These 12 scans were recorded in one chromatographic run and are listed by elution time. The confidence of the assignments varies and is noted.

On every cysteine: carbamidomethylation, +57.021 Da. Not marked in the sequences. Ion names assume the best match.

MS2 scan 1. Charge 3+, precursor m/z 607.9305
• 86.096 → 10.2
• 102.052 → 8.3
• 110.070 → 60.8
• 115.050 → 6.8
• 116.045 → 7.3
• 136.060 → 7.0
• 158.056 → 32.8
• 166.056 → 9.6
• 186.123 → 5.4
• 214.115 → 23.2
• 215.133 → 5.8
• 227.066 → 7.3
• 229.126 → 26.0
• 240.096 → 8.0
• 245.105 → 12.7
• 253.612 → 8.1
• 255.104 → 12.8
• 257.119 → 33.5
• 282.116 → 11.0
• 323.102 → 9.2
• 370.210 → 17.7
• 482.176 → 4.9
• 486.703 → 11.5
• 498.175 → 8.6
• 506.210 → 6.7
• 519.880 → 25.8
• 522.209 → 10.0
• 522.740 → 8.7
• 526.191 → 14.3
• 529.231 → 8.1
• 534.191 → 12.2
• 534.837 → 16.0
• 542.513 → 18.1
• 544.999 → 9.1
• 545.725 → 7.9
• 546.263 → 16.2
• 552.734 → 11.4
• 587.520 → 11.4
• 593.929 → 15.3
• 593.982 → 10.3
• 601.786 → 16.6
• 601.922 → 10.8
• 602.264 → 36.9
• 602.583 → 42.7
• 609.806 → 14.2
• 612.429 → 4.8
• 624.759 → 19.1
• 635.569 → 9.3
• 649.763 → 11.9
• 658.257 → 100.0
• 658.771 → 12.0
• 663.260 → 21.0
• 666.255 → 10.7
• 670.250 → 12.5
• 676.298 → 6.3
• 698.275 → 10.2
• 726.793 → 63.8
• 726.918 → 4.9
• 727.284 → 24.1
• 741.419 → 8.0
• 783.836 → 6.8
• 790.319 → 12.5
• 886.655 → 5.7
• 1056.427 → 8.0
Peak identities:
y5	546.26
y7 +DE	790.32
y9 +HE	1056.43
y12++ +GSD	658.26
y13++ +H	726.79
b1 +[Carbamyl]-N	158.06
b2 +V	257.12
b3 +I	370.21
y5-NH3	529.23
b2-NH3	240.10
b12-NH3++	658.77
a2	229.13
parent-H2O+++	601.92
parent-NH3+++	602.26
L/I immonium	86.10
H immonium	110.07
First choice: [Carbamyl]-NVIHGSDHEDEGANER (0.35)

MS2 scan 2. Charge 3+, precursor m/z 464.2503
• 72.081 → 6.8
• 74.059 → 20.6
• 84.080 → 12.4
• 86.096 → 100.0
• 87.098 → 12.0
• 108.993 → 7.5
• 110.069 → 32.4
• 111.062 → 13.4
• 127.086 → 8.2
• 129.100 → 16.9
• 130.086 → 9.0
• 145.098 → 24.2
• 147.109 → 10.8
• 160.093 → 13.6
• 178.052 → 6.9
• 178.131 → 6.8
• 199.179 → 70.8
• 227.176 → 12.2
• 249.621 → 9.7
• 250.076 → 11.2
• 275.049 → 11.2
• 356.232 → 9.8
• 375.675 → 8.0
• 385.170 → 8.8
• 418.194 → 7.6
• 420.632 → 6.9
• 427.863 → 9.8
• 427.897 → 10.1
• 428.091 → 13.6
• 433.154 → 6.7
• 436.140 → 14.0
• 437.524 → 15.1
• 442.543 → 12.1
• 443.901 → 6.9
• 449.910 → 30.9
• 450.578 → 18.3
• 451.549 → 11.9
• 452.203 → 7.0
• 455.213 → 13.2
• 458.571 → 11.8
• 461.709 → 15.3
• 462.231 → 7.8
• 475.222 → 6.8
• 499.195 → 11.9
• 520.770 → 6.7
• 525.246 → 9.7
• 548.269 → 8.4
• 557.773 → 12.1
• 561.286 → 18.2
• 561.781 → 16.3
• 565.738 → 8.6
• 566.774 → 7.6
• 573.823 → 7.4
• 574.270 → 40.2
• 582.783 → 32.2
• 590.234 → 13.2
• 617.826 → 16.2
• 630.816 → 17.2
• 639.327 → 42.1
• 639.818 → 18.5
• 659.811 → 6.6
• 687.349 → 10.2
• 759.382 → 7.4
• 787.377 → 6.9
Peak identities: -
First choice: no reliable match

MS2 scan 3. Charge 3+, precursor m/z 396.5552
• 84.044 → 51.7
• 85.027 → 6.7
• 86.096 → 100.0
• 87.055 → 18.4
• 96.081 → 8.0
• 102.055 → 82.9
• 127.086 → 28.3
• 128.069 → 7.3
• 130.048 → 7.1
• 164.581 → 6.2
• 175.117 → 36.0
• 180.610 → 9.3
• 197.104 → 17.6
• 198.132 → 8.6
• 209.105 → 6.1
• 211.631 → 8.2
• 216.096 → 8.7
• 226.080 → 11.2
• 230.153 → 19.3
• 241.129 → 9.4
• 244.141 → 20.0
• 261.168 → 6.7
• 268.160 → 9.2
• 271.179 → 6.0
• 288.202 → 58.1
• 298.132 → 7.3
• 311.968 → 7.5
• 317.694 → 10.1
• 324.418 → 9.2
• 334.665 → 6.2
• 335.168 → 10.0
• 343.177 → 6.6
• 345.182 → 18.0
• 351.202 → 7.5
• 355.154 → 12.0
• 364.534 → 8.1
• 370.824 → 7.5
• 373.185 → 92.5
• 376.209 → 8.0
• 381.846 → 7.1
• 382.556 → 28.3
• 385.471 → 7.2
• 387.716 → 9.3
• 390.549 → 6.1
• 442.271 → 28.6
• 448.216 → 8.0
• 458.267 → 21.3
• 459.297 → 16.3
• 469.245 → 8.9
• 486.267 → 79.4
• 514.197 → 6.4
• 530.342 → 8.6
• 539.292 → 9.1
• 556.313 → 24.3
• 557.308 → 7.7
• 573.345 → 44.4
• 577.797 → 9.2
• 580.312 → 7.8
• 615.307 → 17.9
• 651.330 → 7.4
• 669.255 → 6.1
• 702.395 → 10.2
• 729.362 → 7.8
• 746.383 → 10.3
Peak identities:
y1 +R	175.12
y2 +L	288.20
y3 +K[Carbamyl]	459.30
y3++	230.15
y4 +N	573.35
y5 +E	702.40
b2 +RS	244.14
b3 +E	373.19
b4 +L	486.27
b5 +E	615.31
b6 +N	729.36
y2-NH3	271.18
y3-NH3	442.27
y4-NH3	556.31
b4-NH3	469.25
a3	345.18
parent-H2O+++	390.55
E-H2O immonium	84.04
L/I immonium	86.10
N immonium	87.06
E immonium	102.06
First choice: RSELENK[Carbamyl]LR (0.90)
Modifications: carbamylation on K7
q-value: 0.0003

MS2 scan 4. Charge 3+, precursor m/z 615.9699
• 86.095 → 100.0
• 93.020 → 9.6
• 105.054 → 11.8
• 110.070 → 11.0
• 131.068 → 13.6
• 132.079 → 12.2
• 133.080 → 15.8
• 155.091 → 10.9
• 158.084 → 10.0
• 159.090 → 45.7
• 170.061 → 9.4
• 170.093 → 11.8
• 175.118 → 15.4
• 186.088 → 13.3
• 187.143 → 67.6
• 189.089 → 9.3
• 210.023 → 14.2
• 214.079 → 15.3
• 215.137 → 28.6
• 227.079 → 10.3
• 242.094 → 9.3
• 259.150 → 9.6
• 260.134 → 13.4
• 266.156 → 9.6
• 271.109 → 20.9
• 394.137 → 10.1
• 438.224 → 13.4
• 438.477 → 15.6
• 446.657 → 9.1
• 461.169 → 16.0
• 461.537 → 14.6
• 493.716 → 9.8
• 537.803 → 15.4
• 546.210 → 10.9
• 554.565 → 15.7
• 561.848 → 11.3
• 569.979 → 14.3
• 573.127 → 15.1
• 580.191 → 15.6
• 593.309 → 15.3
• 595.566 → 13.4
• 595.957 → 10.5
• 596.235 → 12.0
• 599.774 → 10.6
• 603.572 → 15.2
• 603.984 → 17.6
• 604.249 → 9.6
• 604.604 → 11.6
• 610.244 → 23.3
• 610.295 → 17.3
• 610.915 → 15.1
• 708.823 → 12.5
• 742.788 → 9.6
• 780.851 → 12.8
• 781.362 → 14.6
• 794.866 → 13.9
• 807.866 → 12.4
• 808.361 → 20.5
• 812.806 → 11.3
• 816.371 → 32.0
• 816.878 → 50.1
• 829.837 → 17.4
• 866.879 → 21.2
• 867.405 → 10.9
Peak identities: -
First choice: no reliable match

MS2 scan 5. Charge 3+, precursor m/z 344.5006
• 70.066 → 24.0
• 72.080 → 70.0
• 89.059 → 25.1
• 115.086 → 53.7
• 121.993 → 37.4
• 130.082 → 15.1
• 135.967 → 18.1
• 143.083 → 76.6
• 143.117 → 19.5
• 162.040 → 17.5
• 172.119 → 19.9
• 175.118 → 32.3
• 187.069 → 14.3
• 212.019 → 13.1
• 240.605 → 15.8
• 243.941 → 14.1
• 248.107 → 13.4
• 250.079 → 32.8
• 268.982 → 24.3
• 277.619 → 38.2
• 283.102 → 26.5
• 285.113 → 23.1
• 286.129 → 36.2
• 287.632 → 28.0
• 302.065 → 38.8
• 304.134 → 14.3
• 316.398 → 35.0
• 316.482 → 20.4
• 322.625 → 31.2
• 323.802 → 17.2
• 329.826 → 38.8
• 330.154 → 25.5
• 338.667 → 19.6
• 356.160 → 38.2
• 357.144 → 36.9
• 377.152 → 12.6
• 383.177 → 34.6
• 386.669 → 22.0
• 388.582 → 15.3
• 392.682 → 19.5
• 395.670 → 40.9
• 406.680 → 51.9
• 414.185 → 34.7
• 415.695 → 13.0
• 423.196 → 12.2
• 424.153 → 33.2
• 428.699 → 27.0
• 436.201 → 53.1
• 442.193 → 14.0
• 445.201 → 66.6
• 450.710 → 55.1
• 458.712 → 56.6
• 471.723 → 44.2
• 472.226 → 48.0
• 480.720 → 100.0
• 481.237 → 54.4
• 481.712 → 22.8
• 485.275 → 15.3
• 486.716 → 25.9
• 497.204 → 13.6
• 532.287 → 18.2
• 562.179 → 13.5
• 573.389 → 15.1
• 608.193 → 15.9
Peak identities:
y1 +R	175.12
y6++	395.67
y7++ +V	445.20
y8++ +A	480.72
b2 +AA	143.08
y6-H2O++	386.67
y7-H2O++	436.20
y8-H2O++	471.72
a2	115.09
V immonium	72.08
y8-H2O++ M+1	472.23
First choice: AAVDTLTFR with a calcium ion in place of two protons (+37.947 Da) (unlocalised) (0.45)

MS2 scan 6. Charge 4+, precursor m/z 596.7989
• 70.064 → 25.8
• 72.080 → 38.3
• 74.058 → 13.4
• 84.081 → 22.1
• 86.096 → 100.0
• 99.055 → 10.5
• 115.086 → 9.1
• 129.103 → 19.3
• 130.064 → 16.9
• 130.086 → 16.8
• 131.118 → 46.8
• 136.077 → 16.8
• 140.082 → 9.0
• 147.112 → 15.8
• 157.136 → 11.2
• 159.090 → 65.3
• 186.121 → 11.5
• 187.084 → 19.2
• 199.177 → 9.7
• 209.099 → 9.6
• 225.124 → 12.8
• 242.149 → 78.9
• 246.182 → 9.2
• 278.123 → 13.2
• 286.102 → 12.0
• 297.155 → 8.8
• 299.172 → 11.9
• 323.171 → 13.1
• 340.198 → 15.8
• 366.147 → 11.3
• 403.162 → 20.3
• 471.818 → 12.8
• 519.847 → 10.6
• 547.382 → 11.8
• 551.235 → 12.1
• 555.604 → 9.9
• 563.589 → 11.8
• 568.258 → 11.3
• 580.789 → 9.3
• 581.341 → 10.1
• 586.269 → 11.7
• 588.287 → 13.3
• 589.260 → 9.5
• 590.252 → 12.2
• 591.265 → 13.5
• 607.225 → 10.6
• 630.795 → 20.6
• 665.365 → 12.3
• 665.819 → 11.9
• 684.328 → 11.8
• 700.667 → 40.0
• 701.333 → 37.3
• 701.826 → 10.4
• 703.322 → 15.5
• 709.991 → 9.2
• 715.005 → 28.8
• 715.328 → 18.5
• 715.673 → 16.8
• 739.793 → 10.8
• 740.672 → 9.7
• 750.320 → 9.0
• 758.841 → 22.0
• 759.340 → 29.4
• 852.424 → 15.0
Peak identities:
y1 +K	147.11
y2 +V	246.18
y11++	665.82
y12++ +A	701.33
y13++ +D	758.84
y14+++ +W	568.26
y18+++	715.01
b2 +IQ	242.15
b5 +PAK[Carbamyl]	581.34
y1-H2O	129.10
y1-NH3	130.09
y13-NH3++	750.32
b2-NH3	225.12
b6-NH3	665.37
int QPA	297.16
int PAK[Carbamyl]	340.20
int TWD	403.16
P immonium	70.06
V immonium	72.08
K-NH3 immonium	84.08
L/I immonium	86.10
Y immonium	136.08
W immonium	159.09
y13++ M+1	759.34
First choice: IQPAK[Carbamyl]TWDAADYEGEKEYVK (0.40)

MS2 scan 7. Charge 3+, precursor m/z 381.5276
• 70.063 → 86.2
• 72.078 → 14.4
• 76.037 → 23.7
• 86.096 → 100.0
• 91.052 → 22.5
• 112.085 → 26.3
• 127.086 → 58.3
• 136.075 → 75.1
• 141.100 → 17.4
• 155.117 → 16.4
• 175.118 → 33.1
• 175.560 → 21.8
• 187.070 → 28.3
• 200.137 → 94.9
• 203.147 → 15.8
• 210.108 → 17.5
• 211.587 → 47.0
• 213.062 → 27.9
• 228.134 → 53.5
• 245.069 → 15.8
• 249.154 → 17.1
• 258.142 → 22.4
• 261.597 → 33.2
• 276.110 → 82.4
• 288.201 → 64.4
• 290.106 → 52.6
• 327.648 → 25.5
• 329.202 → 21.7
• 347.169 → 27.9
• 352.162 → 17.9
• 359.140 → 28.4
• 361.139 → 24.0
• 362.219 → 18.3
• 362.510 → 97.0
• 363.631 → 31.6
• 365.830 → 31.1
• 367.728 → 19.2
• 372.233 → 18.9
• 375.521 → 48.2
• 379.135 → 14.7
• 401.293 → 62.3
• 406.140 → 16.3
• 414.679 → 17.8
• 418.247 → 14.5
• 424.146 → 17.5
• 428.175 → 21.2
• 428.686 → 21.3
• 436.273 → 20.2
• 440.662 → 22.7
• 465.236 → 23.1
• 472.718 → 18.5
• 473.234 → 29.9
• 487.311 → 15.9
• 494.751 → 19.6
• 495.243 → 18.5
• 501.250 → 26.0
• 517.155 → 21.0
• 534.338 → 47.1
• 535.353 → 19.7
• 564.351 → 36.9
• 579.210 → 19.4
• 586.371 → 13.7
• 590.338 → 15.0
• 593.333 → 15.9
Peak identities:
y1 +R	175.12
y2 +L	288.20
y3 +L	401.29
y4 +Y	564.35
y8++	494.75
b6	579.21
a2	127.09
parent-H2O+++	375.52
P immonium	70.06
V immonium	72.08
L/I immonium	86.10
R-NH3 immonium	112.09
Y immonium	136.08
First choice: GPGTVEYLLR with a potassium ion in place of a proton (+37.956 Da) (unlocalised) (0.45)

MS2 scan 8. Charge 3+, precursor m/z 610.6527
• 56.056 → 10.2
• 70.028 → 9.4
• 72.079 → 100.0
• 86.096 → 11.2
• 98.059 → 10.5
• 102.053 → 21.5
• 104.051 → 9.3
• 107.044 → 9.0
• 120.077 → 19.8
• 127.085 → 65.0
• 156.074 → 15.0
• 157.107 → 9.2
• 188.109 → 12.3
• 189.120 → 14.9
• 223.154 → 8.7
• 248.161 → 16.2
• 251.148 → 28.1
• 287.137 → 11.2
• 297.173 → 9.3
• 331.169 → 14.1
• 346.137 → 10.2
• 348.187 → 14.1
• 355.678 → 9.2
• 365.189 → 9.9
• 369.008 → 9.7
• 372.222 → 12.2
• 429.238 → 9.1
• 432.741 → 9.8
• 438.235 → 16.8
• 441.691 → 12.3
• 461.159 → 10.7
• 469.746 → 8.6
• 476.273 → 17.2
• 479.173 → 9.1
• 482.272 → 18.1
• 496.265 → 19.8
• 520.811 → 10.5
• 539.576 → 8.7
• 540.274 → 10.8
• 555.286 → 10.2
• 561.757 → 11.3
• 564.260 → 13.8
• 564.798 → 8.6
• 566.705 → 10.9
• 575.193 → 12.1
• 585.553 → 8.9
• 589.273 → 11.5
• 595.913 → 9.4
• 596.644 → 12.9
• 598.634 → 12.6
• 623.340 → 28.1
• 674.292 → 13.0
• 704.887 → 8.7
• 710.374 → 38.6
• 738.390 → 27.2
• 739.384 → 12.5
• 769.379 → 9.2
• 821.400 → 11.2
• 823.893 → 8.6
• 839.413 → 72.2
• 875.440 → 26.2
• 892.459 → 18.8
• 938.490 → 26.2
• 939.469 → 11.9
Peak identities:
y2 +TK	248.16
y4 +DL	476.27
y5 +F	623.34
y6 +S	710.37
y7 +E	839.41
y8 +V	938.49
y8++	469.75
y9++ +K[Carbamyl]	555.29
b2 +IH	251.15
b3 +N	365.19
b8	892.46
b9++ +V	496.27
y7-H2O	821.40
b8-NH3	875.44
a2	223.15
int DK[Carbamyl]	287.14
int ESFD	479.17
V immonium	72.08
L/I immonium	86.10
E immonium	102.05
First choice: IHNIAGDK[Carbamyl]VESFDLTK (0.90)
Modifications: carbamylation on K8
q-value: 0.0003

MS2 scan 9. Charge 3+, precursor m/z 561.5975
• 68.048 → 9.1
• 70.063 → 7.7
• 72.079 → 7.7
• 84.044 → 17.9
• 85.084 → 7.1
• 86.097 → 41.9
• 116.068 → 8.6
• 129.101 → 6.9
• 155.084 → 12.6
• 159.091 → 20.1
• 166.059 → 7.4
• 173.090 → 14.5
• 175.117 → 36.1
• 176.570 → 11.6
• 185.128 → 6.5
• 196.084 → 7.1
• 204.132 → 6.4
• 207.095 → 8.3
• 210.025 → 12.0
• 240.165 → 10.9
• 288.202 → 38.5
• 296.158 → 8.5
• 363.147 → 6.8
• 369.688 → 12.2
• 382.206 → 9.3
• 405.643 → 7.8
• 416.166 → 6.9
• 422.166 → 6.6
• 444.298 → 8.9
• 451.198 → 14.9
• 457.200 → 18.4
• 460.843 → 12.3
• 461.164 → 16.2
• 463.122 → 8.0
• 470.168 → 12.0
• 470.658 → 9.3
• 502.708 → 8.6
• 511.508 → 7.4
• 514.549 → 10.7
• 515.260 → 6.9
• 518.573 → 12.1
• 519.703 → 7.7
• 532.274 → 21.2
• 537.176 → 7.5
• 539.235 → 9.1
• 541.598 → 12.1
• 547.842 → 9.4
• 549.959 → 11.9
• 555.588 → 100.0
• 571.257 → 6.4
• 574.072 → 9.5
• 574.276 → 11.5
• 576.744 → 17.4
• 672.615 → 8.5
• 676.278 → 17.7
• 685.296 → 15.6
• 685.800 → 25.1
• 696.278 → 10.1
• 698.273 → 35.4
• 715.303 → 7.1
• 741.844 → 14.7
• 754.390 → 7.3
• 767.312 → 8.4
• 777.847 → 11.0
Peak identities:
y1 +R	175.12
y2 +L	288.20
y4 +ED	532.27
y13++	685.30
y13+++	457.20
y14++ +I	741.84
y15+++ +A	518.57
b3-H2O	296.16
a2	173.09
parent-H2O+++	555.59
V immonium	72.08
E-H2O immonium	84.04
L/I immonium	86.10
y13++ M+1	685.80
First choice: EAIDSGAAADVLEDLR plus a calcium ion in place of two protons (+37.947 Da), site not determined (0.30)

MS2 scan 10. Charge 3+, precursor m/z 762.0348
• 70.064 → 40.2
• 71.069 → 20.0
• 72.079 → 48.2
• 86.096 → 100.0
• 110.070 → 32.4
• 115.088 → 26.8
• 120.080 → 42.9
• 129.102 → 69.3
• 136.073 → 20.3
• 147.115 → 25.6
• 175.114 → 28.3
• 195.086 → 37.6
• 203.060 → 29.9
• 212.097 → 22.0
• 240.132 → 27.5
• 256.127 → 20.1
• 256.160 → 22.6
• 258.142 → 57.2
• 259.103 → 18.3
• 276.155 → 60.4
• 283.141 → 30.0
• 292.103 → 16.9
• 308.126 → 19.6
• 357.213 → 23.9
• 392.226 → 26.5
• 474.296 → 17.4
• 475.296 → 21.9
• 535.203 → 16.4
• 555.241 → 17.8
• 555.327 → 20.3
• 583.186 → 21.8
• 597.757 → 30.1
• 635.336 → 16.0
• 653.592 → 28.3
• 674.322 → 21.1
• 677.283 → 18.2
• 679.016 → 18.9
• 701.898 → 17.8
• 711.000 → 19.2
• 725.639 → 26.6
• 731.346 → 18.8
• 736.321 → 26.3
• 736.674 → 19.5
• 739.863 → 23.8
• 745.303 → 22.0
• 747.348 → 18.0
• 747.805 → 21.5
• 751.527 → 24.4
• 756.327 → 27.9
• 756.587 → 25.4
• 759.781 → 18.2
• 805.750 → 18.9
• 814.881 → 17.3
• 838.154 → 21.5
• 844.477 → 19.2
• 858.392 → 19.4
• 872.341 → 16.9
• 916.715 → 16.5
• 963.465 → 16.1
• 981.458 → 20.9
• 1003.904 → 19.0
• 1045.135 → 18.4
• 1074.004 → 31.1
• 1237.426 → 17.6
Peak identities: -
First choice: none found

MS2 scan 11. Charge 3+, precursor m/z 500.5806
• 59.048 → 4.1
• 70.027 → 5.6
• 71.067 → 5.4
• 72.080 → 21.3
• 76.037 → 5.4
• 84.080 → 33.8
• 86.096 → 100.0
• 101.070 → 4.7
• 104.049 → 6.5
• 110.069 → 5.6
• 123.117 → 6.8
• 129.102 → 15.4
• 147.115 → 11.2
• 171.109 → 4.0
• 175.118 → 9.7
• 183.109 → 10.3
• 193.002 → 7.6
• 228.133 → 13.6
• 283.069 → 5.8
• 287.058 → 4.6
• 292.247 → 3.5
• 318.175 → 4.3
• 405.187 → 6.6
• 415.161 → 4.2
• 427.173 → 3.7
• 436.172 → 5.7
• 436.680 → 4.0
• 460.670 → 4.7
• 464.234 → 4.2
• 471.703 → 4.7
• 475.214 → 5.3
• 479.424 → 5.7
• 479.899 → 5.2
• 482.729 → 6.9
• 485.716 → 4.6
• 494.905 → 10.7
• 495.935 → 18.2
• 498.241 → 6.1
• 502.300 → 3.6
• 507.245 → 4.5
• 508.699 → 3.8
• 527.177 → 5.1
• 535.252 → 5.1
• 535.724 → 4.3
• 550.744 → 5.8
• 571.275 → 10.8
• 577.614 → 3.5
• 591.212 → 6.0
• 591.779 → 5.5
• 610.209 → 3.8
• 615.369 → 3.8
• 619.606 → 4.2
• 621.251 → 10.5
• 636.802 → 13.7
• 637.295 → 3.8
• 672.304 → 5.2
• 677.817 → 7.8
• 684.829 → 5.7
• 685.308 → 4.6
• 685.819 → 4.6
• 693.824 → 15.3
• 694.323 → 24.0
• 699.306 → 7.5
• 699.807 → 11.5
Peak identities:
y1 +K	147.12
y3 +GN	318.18
y10++	571.28
y11++ +M	636.80
y12++ +N	693.82
b2 +IN	228.13
y1-H2O	129.10
y12-H2O++	684.83
y12-NH3++	685.31
parent-NH3+++	494.91
V immonium	72.08
K-NH3 immonium	84.08
L/I immonium	86.10
y12++ M+1	694.32
First choice: INMPTFEVVLGNK with a calcium ion in place of two protons (+37.947 Da); the site is not settled (0.30)

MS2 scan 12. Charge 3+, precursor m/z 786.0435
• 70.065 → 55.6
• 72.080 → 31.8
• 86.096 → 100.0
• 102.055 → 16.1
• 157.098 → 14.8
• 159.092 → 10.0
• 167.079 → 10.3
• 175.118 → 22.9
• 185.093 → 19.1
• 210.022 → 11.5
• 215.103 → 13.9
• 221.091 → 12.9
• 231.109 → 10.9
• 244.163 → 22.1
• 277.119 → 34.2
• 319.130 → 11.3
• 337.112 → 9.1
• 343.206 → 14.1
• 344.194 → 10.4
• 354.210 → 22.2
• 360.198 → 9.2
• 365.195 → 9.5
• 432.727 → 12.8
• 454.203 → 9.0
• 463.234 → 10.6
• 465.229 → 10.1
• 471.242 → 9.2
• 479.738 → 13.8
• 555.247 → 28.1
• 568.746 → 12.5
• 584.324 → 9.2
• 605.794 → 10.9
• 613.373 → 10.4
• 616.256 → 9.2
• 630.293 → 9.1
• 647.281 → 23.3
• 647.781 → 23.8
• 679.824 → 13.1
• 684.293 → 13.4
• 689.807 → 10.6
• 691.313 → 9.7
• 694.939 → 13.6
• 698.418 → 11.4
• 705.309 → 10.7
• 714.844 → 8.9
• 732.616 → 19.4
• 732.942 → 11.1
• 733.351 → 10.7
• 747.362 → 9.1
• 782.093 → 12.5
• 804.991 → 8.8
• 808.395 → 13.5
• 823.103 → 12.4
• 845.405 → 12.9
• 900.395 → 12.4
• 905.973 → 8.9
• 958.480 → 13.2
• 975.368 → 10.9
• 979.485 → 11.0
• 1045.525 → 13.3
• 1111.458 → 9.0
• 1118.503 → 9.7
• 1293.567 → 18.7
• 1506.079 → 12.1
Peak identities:
y1 +R	175.12
y3 +GQ	360.20
y6 +ETD	705.31
y10++	555.25
y12 +PS	1293.57
y12++	647.28
b2 +EF	277.12
b6	747.36
y8-H2O++	454.20
b5-H2O	616.26
a1	102.06
int LEDL	471.24
P immonium	70.07
L/I immonium	86.10
y12++ M+1	647.78
First choice: EFLEDLLTTPSPSGYETDGQR with an M+1 precursor (0.80)

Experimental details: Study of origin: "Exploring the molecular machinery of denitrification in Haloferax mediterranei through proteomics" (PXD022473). organism=Haloferax mediterranei ATCC 33500. Recorded for this sample: strain: R-4 (ATCC 33500); material: membrane fraction (detergent micelles); genotype: wild type; treatment: anaerobic with 50 mM nitrate (denitrifying); time: 6 days anaerobic incubation; medium: 20% salt water with 0.5% yeast extract; extract: Triton X-100 solubilised membrane proteins; method: reversed-phase peptide LC, positive ESI QTOF, Auto MS/MS. Proteins were cut into peptides with trypsin. The fragments were produced by CID.